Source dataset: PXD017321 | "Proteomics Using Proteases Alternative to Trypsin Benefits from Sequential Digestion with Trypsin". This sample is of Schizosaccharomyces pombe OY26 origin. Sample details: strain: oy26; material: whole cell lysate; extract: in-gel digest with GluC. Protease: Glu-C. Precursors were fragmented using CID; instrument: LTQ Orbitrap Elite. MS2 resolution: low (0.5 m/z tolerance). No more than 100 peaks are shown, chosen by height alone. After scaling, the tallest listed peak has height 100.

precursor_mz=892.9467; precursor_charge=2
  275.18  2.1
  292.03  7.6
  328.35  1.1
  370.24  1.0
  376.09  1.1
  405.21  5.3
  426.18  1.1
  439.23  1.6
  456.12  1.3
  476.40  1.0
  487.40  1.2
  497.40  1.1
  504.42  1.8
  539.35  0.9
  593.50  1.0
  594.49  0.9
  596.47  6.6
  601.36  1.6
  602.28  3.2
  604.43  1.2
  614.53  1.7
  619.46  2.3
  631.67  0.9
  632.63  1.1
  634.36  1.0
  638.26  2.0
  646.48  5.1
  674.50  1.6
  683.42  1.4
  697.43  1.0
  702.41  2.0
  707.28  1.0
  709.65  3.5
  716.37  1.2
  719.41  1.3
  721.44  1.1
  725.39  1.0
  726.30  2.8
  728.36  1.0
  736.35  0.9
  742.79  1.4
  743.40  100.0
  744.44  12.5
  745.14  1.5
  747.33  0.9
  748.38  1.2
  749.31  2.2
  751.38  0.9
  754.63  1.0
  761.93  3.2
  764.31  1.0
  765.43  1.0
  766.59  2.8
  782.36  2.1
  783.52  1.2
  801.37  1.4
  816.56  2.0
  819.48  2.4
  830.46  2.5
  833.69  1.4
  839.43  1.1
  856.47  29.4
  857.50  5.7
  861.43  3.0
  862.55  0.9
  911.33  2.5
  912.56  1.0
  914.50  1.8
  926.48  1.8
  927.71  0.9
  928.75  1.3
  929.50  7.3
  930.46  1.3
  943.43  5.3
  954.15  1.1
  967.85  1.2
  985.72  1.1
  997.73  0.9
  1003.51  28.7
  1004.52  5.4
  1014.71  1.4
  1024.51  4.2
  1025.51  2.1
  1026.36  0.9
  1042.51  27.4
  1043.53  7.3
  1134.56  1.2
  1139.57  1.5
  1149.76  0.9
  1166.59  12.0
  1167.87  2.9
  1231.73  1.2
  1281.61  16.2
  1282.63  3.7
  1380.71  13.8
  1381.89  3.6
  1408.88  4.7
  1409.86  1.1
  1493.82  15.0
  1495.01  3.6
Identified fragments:
y5: 646.48
y6: 743.40
y7: 856.47
y8: 1003.51
y9: 1166.59
y10: 1281.61
y11: 1380.71
y12: 1493.82
b2: 292.03
b3: 405.21
b5: 619.46
b6: 782.36
b7: 929.50
b8: 1042.51
b11: 1408.88
b12²⁺: 761.93
b13²⁺: 819.48
y6-NH3: 726.30
b2-NH3: 275.18
b5-NH3: 602.28
b7-H2O: 911.33
b8-H2O: 1024.51
y6 M+1: 744.44
b6 M+1: 783.52
y7 M+1: 857.50
b7 M+1: 930.46
y8 M+1: 1004.52
b8 M+1: 1043.53
y10 M+1: 1282.63
y11 M+1: 1381.89
b11 M+1: 1409.86
y12 M+1: 1495.01
Match: YQIVDYFLPRLNDE (confidence 99%)
Modifications: none | Theoretical neutral mass: 1783.8781 Da | Precursor neutral mass: 1783.879 Da | Residues the ladder does not order: Y1-Q2, R10-L11